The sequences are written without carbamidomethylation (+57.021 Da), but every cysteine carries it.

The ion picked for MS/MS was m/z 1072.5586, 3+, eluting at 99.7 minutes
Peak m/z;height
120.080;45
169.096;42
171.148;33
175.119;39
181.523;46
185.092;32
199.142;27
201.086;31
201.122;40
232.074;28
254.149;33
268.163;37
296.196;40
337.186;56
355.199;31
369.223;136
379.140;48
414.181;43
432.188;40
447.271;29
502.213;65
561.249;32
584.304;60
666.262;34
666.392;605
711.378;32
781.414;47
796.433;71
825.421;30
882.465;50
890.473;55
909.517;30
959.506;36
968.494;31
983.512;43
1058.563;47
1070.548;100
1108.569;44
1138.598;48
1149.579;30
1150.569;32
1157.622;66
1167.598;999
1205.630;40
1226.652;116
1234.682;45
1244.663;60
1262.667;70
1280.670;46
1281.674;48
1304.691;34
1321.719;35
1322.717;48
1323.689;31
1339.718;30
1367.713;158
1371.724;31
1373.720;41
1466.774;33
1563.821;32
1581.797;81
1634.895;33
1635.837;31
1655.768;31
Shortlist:
* LSLCAFPVIHPSTASPAVSLPSTTDPLSPPR	probable, 90%
Modifications: only the fixed ones; Calculated mass: 3214.6696 Da; Share of listed intensity explained: 74%; Cleavages seen: 16 of 30; Source protein: Transmembrane protein (TGME49_272390, S8G9X7); Neutral mass: 3214.654 Da
Assigned peaks:
175.119 → y1
369.223 → y3
666.392 → y6
781.414 → y7
882.465 → y8
983.512 → y9
1070.548 → y10
1167.598 → y11
584.304 → y11²⁺
1280.670 → y12
1367.713 → y13
1466.774 → y14
1634.895 → y16
1262.667 → y25²⁺
1371.724 → y27²⁺
201.122 → b2
1138.598 → b10
1581.797 → b15
968.494 → b19²⁺
1149.579 → y11-H2O
1150.569 → y11-NH3
1205.630 → y24-NH3²⁺
296.196 → b3-H2O
1304.691 → b12-H2O
1563.821 → b15-H2O
959.506 → b19-H2O²⁺
169.096 → internal-PA
185.092 → internal-PS
232.074 → internal-CA
268.163 → internal-PAV
355.199 → internal-SPAV
379.140 → internal-CAF
432.188 → internal-SLCA
447.271 → internal-PVIH
502.213 → internal-PSTTD
120.080 → imm F
1281.674 → y12 M+1

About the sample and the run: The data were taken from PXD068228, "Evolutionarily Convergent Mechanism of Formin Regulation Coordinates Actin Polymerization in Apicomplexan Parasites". Organism(s): Toxoplasma gondii ME49. The study asks how formin 1 (FRM1) in Toxoplasma gondii is positioned at the parasite apex and regulated during the switch from intracellular replication to motility. Proteins bound to beads, likely co-purifying with FRM1, were identified by mass spectrometry; this revealed a complex with a protein methyltransferase. Recorded for this sample: strain: ME49; extract: in-gel tryptic digest. Proteolysis was carried out with trypsin. Spectra from Orbitrap Eclipse.